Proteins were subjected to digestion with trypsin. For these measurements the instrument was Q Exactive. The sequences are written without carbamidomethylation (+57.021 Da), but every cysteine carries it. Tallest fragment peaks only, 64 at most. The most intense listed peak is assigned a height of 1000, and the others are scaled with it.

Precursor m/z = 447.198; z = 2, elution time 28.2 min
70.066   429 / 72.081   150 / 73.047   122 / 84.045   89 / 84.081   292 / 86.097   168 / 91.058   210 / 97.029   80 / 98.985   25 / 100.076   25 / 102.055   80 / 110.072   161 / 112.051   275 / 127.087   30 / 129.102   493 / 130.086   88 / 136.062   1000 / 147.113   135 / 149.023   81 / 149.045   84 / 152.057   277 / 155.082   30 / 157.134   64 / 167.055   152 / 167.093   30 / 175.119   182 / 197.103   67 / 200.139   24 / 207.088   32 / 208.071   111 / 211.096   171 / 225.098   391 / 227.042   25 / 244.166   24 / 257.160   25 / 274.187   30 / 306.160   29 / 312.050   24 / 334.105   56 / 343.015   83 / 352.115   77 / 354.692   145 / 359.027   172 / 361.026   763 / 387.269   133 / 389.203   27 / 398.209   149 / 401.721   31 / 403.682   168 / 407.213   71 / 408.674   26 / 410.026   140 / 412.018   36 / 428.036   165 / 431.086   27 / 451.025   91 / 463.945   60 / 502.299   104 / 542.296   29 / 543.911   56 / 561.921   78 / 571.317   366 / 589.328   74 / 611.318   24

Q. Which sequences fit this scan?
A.
#1 SHS(+79.97)DLVR: very strong

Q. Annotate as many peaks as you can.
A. 175.12 is y1; 274.19 is y2; 387.27 is y3; 502.30 is y4; 403.68 is y6^2; 225.10 is b2; 257.16 is y2-NH3; 571.32 is y5-H3PO4; 354.69 is y6-H3PO4^2; 207.09 is b2-H2O; 197.10 is a2; 398.21 is parent-H3PO4^2; 72.08 is imm(V); 86.10 is imm(L/I); 110.07 is imm(H)

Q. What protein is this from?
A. G protein regulated inducer of neurite outgrowth 2 (GPRIN2, A0A5F7ZDV4, Macaca mulatta), residues 120 to 126; it is shared, with other genes numbering 1.

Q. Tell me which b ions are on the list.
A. b2.

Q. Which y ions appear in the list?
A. y1, y2, y3, y4 and y6.

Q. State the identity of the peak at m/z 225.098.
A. m/z 225.098 is assigned as b2, that is, the first 2 residues (SH), charge 1+.